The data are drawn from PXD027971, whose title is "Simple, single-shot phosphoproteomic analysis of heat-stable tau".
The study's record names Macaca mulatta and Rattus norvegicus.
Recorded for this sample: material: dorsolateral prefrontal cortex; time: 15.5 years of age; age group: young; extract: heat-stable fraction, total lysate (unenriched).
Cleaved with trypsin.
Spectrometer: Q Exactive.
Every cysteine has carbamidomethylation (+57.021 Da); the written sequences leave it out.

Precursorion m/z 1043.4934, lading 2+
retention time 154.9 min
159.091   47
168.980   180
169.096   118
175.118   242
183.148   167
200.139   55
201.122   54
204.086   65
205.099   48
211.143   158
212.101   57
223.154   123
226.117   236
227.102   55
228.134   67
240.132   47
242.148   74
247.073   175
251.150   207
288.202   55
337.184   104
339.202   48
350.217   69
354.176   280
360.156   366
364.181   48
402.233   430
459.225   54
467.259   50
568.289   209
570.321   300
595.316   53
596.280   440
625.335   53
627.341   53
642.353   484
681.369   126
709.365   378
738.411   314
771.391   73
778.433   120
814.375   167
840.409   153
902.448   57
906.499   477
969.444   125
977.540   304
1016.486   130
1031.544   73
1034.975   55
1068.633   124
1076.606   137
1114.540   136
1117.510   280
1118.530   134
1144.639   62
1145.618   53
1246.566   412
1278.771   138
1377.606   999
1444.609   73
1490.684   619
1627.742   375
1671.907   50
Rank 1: MDIVHLMETNMEPLQER
How sure: 99%
Calculated monoisotopic mass: 2084.9693 Da; Precursor mass error: +1.4 ppm; Share of listed intensity explained: 61%; Precursor neutral mass: 2084.972 Da; Order not shown by the fragments: M1-D2, P13-E16
Peaks accounted for: 175.118 (y1+) | 183.148 (int PL-CO) | 211.143 (int PL) | 223.154 (int HL-CO) | 227.102 (int EP) | 242.148 (int LQ) | 247.073 (b2+) | 251.150 (int HL) | 339.202 (int PLQ) | 350.217 (int IVH) | 360.156 (b3+) | 459.225 (b4+) | 568.289 (a5+) | 596.280 (b5+) | 625.335 (y5-NH3+) | 642.353 (y5+) | 681.369 (a6+) | 709.365 (b6+) | 771.391 (y6+) | 814.375 (y13++) | 840.409 (b7+) | 902.448 (y7+) | 969.444 (b8+) | 1016.486 (y8+) | 1034.975 (prec-NH3++) | 1117.510 (y9+) | 1246.566 (y10+) | 1377.606 (y11+) | 1444.609 (b12+) | 1490.684 (y12+) | 1627.742 (y13+)